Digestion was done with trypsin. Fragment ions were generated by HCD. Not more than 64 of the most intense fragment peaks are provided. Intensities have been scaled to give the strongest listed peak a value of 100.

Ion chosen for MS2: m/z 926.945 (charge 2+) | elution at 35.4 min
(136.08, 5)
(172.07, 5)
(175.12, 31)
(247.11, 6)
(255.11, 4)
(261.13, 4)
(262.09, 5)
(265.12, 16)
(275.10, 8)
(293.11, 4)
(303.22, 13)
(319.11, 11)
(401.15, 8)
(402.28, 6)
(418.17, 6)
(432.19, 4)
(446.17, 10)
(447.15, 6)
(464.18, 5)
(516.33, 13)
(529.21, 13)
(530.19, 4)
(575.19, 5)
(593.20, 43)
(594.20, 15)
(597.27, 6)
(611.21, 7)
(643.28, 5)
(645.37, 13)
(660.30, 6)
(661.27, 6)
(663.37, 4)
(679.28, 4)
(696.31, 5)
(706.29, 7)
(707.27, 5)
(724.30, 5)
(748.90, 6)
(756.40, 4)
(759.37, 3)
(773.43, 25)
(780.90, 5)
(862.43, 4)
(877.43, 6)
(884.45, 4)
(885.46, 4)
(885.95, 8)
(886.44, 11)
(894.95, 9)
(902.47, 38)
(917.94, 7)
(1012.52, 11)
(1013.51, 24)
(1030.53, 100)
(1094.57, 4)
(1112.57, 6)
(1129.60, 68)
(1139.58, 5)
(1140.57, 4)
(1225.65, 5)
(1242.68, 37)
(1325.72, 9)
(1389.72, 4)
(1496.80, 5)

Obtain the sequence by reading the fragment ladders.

The precursor's neutral mass is 1851.875 Da, given m/z 926.945 and charge 2+.

y-ion ladder, read starting at the C-terminus, from H2O plus a proton (19.018):
y1 175.12: +156.10 = R
y2 303.22: +128.10 = K
y3 402.28: +99.06 = V
y4 516.33: +114.05 = N
y5 645.37: +129.04 = E
y6 773.43: +128.06 = Q
y7 902.47: +129.04 = E
y8 1030.53: +128.06 = Q
y9 1129.60: +99.07 = V
y10 1242.68: +113.08 = L/I
y11 1389.72: +147.04 = M(+15.99)
Intact peptide (MH+) less the final y ion: 463.16 = a gap, left open

b series, reading in from the N-terminus, initial value a proton (1.007):
b2 293.11: +292.10 = a gap that could be E + Y
b4 464.18: +171.07 = a gap that could be G + N
b5 611.21: +147.03 = M(+15.99)
b6 724.30: +113.09 = L/I

These steps get as far as [gap 292.10][gap 171.07]M[+15.9949]LVQEQENVKR, leaving the gaps open. Any L could be I.

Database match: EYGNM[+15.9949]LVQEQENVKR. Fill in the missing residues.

- EY: calculated 292.106, observed 292.10
- GN: calculated 171.064, observed 171.07
Calculated mass 1851.879 Da; observed 1851.875 Da.

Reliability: 99%
Peak labels: y1 (175.12), y2 (303.22), y3 (402.28), y4 (516.33), y5 (645.37), y6 (773.43), y7 (902.47), y8 (1030.53), y9 (1129.60), y10 (1242.68), y11 (1389.72), y13^2 (780.90), y14^2 (862.43), b2 (293.11), b4 (464.18), b5 (611.21), b6 (724.30), y6-NH3 (756.40), y8-H2O (1012.52), y8-NH3 (1013.51), y9-NH3 (1112.57), y10-NH3 (1225.65), y11-CH4SO (1325.72), y13-CH4SO^2 (748.90), b2-H2O (275.10), b4-H2O (446.17), b4-NH3 (447.15), b5-H2O (593.20), b6-CH4SO (660.30), b6-H2O (706.29), b6-NH3 (707.27), b7-CH4SO (759.37), a2 (265.12), p-CH4SO^2 (894.95), p-H2O^2 (917.94), int GN (172.07), int M[+15.9949]L (261.13), int NM[+15.9949] (262.09), int GNM[+15.9949] (319.11), int GNM[+15.9949]L (432.19), immonium Y (136.08)